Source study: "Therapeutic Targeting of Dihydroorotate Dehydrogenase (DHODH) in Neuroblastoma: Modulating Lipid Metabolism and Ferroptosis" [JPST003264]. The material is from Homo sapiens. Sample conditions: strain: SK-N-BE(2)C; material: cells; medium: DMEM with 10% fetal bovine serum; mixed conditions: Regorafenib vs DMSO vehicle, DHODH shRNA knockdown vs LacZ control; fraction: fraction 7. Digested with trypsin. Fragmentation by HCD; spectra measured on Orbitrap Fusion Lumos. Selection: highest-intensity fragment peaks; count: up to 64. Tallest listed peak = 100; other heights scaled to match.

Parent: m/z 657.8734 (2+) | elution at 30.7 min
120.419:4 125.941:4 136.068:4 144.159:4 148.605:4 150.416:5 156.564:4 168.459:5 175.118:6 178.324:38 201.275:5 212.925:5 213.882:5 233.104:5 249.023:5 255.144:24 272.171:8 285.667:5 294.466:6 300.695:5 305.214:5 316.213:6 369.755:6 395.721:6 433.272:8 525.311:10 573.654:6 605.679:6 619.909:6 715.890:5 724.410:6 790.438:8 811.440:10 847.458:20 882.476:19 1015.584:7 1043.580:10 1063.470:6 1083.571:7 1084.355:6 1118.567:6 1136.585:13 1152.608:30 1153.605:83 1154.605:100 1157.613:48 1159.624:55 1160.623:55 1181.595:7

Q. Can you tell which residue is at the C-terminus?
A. R = arginine.

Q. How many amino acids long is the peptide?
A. Its length is 10 residues.

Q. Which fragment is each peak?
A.
ion	m/z
y2-NH3	255.14
b6	847.46
y9	882.48
y8	811.44
y5	525.31
b8	1043.58
y2	272.17
b1	433.27
b5	790.44
a8	1015.58
y7	724.41
y1	175.12
cleaved tag	305.21

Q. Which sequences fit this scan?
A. [+304.2071]-QASQAGPVPR
Match confidence: confident
Alternatives: none found

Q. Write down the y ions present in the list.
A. y1, y2, y5, y7, y8 and y9.

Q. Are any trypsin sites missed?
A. Zero.

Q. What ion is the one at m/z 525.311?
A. m/z 525.311 is labelled y5, which refers to the last 5 residues (GPVPR), charge 1+.